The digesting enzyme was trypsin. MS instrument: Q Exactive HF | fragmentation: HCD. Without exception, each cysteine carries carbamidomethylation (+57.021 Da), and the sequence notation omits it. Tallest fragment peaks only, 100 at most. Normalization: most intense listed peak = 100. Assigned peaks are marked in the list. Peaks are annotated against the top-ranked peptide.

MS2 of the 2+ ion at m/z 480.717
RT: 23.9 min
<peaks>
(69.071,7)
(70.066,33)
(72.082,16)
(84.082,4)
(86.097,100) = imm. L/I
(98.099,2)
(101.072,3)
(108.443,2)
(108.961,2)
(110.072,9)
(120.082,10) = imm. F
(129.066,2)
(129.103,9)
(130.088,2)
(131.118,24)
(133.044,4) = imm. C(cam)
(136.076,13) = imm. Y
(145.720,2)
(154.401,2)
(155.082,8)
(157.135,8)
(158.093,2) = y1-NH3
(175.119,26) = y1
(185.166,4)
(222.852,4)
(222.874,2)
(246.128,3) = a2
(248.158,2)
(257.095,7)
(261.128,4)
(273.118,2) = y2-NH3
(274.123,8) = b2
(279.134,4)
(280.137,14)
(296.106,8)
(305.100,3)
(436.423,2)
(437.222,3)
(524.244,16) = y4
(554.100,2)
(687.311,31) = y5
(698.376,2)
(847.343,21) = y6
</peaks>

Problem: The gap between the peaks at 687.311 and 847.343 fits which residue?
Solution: The step is 160.032; cysteine (C) with carbamidomethylation has residue mass 160.031 and matches it.

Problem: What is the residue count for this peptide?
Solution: 7 residues in total.

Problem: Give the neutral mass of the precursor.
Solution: 959.419 Da, from (m/z − 1.00728) × 2.

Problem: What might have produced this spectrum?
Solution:
- ICYSFDR, 0.99

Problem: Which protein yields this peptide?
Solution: Orotate phosphoribosyltransferase (URA5, P18904), residues 102 to 108 (not unique: other genes encoding it, 1).